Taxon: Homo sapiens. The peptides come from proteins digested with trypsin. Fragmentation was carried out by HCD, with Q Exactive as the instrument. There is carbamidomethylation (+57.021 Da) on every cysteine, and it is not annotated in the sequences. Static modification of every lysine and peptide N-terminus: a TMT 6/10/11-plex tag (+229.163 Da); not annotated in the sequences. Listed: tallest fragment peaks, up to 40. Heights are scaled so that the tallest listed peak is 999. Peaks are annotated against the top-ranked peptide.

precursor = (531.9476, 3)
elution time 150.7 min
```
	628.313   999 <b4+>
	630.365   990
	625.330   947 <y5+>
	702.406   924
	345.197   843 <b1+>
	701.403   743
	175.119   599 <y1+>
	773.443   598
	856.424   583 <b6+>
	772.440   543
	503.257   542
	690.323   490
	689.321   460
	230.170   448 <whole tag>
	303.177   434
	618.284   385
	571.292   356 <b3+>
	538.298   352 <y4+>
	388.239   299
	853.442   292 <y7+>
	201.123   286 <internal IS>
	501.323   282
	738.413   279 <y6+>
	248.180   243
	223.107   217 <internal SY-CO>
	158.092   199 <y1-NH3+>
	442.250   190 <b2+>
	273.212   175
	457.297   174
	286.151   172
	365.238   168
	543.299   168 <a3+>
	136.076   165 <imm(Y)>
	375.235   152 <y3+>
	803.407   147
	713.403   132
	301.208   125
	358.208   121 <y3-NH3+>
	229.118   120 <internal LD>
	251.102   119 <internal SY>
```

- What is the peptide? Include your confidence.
    DPEGLDISYSLR (99%)

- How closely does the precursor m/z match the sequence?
  The calculated value is m/z 531.9489, and the resulting error is -2.5 ppm.

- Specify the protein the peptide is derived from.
  Cadherin-17 (CDH17, Q12864), residues 592 to 603.

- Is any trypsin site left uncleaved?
  No.

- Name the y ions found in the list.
  y1, y3, y4, y5, y6 and y7.